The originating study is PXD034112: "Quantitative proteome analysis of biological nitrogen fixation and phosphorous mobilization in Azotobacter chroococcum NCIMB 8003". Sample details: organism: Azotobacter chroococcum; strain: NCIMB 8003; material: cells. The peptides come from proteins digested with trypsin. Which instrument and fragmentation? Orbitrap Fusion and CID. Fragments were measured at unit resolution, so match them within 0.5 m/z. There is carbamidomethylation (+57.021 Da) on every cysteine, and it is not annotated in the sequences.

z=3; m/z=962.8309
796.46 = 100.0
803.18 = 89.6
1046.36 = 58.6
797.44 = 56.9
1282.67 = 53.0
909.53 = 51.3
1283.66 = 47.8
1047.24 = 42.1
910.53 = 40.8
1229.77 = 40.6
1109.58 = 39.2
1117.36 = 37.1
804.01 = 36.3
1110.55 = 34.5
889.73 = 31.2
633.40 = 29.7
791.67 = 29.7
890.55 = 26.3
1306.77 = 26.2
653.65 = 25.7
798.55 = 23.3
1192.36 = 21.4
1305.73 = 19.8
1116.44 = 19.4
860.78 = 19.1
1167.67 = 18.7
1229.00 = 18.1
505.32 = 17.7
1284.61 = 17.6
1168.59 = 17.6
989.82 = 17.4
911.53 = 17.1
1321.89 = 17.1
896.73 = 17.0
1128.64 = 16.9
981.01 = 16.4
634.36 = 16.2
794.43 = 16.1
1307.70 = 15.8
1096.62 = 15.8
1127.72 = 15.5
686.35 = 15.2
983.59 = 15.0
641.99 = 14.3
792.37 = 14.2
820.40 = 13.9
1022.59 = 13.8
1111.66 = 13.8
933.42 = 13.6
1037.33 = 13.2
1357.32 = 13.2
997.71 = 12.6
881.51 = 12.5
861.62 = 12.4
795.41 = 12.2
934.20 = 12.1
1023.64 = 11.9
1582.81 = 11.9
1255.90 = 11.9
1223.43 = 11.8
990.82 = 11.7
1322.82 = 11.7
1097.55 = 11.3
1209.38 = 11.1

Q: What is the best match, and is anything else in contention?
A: SQADAGRPTVIADPDSPVSLIYQQMAR
Certainty: 99%

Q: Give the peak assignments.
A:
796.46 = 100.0 y6
803.18 = 89.6 y14 2+
1046.36 = 58.6 b21 2+
797.44 = 56.9 y6 M+1
1282.67 = 53.0 b13
909.53 = 51.3 y7
1283.66 = 47.8 b13 M+1
1047.24 = 42.1 n/a
910.53 = 40.8 n/a
1229.77 = 40.6 n/a
1109.58 = 39.2 y9
1117.36 = 37.1 n/a
804.01 = 36.3 n/a
1110.55 = 34.5 y9 M+1
889.73 = 31.2 b18 2+
633.40 = 29.7 y5
791.67 = 29.7 b16 2+
890.55 = 26.3 n/a
1306.77 = 26.2 n/a
653.65 = 25.7 n/a
798.55 = 23.3 n/a
1192.36 = 21.4 n/a
1305.73 = 19.8 y11
1116.44 = 19.4 n/a
860.78 = 19.1 y15 2+
1167.67 = 18.7 b12
1229.00 = 18.1 n/a
505.32 = 17.7 y4
1284.61 = 17.6 n/a
1168.59 = 17.6 n/a
989.82 = 17.4 b20 2+
911.53 = 17.1 n/a
1321.89 = 17.1 n/a
896.73 = 17.0 n/a
1128.64 = 16.9 n/a
981.01 = 16.4 n/a
634.36 = 16.2 y5 M+1
794.43 = 16.1 n/a
1307.70 = 15.8 n/a
1096.62 = 15.8 b11
1127.72 = 15.5 b22 2+
686.35 = 15.2 b7
983.59 = 15.0 b10
641.99 = 14.3 b13 2+
792.37 = 14.2 n/a
820.40 = 13.9 n/a
1022.59 = 13.8 y8
1111.66 = 13.8 n/a
933.42 = 13.6 n/a
1037.33 = 13.2 n/a
1357.32 = 13.2 n/a
997.71 = 12.6 n/a
881.51 = 12.5 n/a
861.62 = 12.4 n/a
795.41 = 12.2 n/a
934.20 = 12.1 n/a
1023.64 = 11.9 n/a
1582.81 = 11.9 n/a
1255.90 = 11.9 b24 2+
1223.43 = 11.8 n/a
990.82 = 11.7 n/a
1322.82 = 11.7 n/a
1097.55 = 11.3 b11 M+1
1209.38 = 11.1 n/a

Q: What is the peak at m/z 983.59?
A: The signal at m/z 983.59 is annotated b10: the first 10 residues (SQADAGRPTV), charge 1+.

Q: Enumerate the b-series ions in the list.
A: b7, b10, b11, b12, b13, b16, b18, b20, b21, b22 and b24.

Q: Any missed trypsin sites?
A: The peptide contains none.

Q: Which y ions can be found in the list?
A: y4, y5, y6, y7, y8, y9, y11, y14 and y15.